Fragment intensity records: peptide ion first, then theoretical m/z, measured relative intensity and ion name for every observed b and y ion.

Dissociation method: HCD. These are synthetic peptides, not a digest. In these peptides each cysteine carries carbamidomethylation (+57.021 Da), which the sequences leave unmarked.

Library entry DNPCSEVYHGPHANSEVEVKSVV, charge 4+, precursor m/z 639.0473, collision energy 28
118.09 ... 23 y1
217.15 ... 5 y2
230.08 ... 48 b2
304.19 ... 3 y3
327.13 ... 3 b3
380.23 ... 8 y7^2
432.28 ... 17 y4
531.35 ... 21 y5
580.81 ... 2 y11^2
598.91 ... 7 b16^3
617.65 ... 5 y17^3
660.39 ... 29 y6
689.68 ... 7 y19^3
726.38 ... 10 y14^2
743.02 ... 13 y20^3
759.46 ... 12 y7
775.37 ... 100 y21^3
794.91 ... 3 y15^2
833.34 ... 9 b15^2
876.44 ... 5 y16^2
1011.92 ... 3 b18^2
1034.01 ... 5 y19^2
1114.03 ... 3 y20^2

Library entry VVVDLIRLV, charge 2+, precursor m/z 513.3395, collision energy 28
118.09 ... 1 y1
199.14 ... 45 b2
231.17 ... 1 y2
298.21 ... 3 b3
307.22 ... 1 y5^2
387.27 ... 6 y3
398.26 ... 2 b7^2
413.24 ... 3 b4
414.27 ... 2 y7^2
454.80 ... 1 b8^2
463.81 ... 1 y8^2
500.36 ... 13 y4
526.32 ... 1 b5
613.44 ... 18 y5
728.47 ... 42 y6
795.51 ... 2 b7
827.53 ... 100 y7
908.59 ... 1 b8
926.60 ... 7 y8

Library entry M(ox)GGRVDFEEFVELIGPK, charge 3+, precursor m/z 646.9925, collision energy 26
147.11 ... 13 y1
301.19 ... 39 y3
390.18 ... 19 b7^2
414.27 ... 12 y4
451.77 ... 13 y8^2
454.70 ... 50 b8^2
519.22 ... 53 b9^2
527.36 ... 19 y5
592.76 ... 14 b10^2
632.28 ... 15 b6
642.29 ... 12 b11^2
656.40 ... 100 y6
706.81 ... 12 b12^2
755.47 ... 87 y7
779.35 ... 24 b7
896.47 ... 24 y16^2
902.53 ... 65 y8
908.39 ... 34 b8
1031.58 ... 32 y9
1037.44 ... 64 b9
1184.50 ... 12 b10

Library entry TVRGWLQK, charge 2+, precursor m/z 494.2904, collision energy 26
147.11 ... 54 y1
201.12 ... 6 b2
275.17 ... 18 y2
300.67 ... 2 b5^2
357.21 ... 12 b6^2
388.26 ... 5 y3
421.24 ... 7 b7^2
443.77 ... 2 y7^2
600.33 ... 29 b5
631.36 ... 6 y5
713.41 ... 100 b6
787.46 ... 7 y6
841.47 ... 96 b7

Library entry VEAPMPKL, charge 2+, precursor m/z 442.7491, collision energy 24
132.10 ... 3 y1
229.12 ... 92 b2
244.65 ... 1 y4^2
260.20 ... 2 y2
293.18 ... 10 y5^2
300.16 ... 32 b3
328.69 ... 14 y6^2
357.25 ... 35 y3
377.20 ... 1 b7^2
393.21 ... 1 y7^2
397.21 ... 1 b4
488.29 ... 5 y4
528.25 ... 4 b5
585.34 ... 65 y5
625.30 ... 1 b6
656.38 ... 100 y6
753.40 ... 1 b7
785.42 ... 25 y7

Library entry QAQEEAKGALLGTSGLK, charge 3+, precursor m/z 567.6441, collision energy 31
147.11 ... 10 y1
200.10 ... 9 b2
260.20 ... 3 y2
317.22 ... 4 y3
328.16 ... 3 b3
338.21 ... 5 y7^2
394.75 ... 1 y8^2
404.25 ... 6 y4
505.30 ... 8 y5
522.82 ... 8 y11^2
558.34 ... 14 y12^2
562.32 ... 100 y6
622.86 ... 8 y13^2
657.28 ... 2 b6
675.40 ... 47 y7
687.39 ... 17 y14^2
751.41 ... 15 y15^2
777.91 ... 1 b16^2
786.93 ... 13 y16^2
788.49 ... 16 y8
859.52 ... 6 y9
913.44 ... 1 b9
916.55 ... 28 y10
1044.64 ... 2 y11
1115.68 ... 2 y12
1244.72 ... 1 y13

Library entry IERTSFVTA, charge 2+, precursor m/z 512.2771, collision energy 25
191.10 ... 68 y2
243.13 ... 1 b2
290.17 ... 3 y3
367.70 ... 2 b6^2
399.24 ... 2 b3
417.23 ... 6 b7^2
437.24 ... 1 y4
467.75 ... 27 b8^2
500.28 ... 1 b4
587.31 ... 2 b5
734.38 ... 26 b6
781.42 ... 2 y7
833.45 ... 100 b7
910.46 ... 1 y8
934.50 ... 5 b8

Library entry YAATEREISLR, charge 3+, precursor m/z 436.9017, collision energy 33
175.12 ... 14 y1
188.12 ... 1 y3^2
235.11 ... 11 b2
288.20 ... 2 y2
306.14 ... 1 b3
375.24 ... 5 y3
387.24 ... 8 y6^2
451.76 ... 3 y7^2
488.32 ... 5 y4
502.28 ... 15 y8^2
537.80 ... 96 y9^2
573.32 ... 100 y10^2
617.36 ... 4 y5
902.51 ... 1 y7

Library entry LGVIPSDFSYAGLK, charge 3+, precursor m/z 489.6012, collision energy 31
147.11 ... 43 y1
171.11 ... 39 b2
260.20 ... 36 y2
270.18 ... 99 b3
317.22 ... 42 y3
383.27 ... 21 b4
388.26 ... 30 y4
542.77 ... 100 y10^2
638.35 ... 33 y6
785.42 ... 35 y7
900.45 ... 37 y8
987.48 ... 49 y9
1084.53 ... 29 y10

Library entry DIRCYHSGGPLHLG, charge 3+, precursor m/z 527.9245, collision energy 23
189.12 ... 39 y2
229.12 ... 10 b2
326.18 ... 11 y3
369.20 ... 11 y8^2
423.19 ... 50 b6^2
466.71 ... 23 b7^2
519.26 ... 44 y10^2
523.73 ... 10 b9^2
593.34 ... 7 y6
628.80 ... 100 b11^2
650.36 ... 18 y7
697.33 ... 83 b12^2
737.39 ... 43 y8

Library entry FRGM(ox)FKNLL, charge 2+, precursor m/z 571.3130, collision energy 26
132.10 ... 1 y1
245.19 ... 10 y2
304.18 ... 4 b2
359.23 ... 4 y3
361.20 ... 1 b3
392.20 ... 10 b6^2
449.22 ... 41 b7^2
487.32 ... 3 y4
505.77 ... 100 b8^2
508.23 ... 6 b4
634.39 ... 2 y5
655.30 ... 14 b5
783.40 ... 36 b6
838.45 ... 2 y7
897.44 ... 12 b7
1010.52 ... 1 b8

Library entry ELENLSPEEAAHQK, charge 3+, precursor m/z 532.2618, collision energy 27
147.11 ... 2 y1
243.13 ... 8 b2
275.17 ... 4 y2
277.66 ... 2 y5^2
342.18 ... 1 y6^2
372.18 ... 1 b3
406.70 ... 1 y7^2
412.23 ... 4 y3
455.22 ... 84 y8^2
483.27 ... 6 y4
486.22 ... 2 b4
498.74 ... 100 y9^2
554.30 ... 7 y5
555.28 ... 22 y10^2
599.30 ... 3 b5
612.30 ... 27 y11^2
660.81 ... 1 b12^2
676.83 ... 28 y12^2
683.35 ... 9 y6
686.34 ... 1 b6
733.37 ... 2 y13^2
812.39 ... 5 y7
909.44 ... 34 y8
996.47 ... 11 y9
1109.56 ... 1 y10

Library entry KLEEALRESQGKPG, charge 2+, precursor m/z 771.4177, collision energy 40
173.09 ... 100 y2
242.19 ... 7 b2
301.19 ... 3 y3
358.21 ... 1 y4
371.23 ... 5 b3
500.27 ... 2 b4
528.79 ... 2 b9^2
571.31 ... 4 b5
573.30 ... 1 y6
592.82 ... 2 b10^2
621.33 ... 2 b11^2
650.83 ... 1 y12^2
684.39 ... 2 b6
685.38 ... 16 b12^2
733.90 ... 4 b13^2
840.49 ... 4 b7
858.44 ... 3 y8
969.54 ... 3 b8
971.53 ... 2 y9
1042.56 ... 5 y10
1056.57 ... 5 b9
1171.61 ... 5 y11
1184.63 ... 5 b10
1241.65 ... 25 b11
1300.65 ... 7 y12
1369.74 ... 14 b12
1413.73 ... 3 y13

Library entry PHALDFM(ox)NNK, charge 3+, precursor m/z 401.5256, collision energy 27
147.11 ... 26 y1
235.12 ... 82 b2
261.16 ... 19 y2
261.62 ... 3 y4^2
267.64 ... 24 b5^2
306.16 ... 30 b3
335.15 ... 30 y5^2
341.17 ... 4 b6^2
375.20 ... 67 y3
419.24 ... 23 b4
522.23 ... 65 y4
534.27 ... 100 b5
669.30 ... 17 y5
681.34 ... 33 b6
784.33 ... 10 y6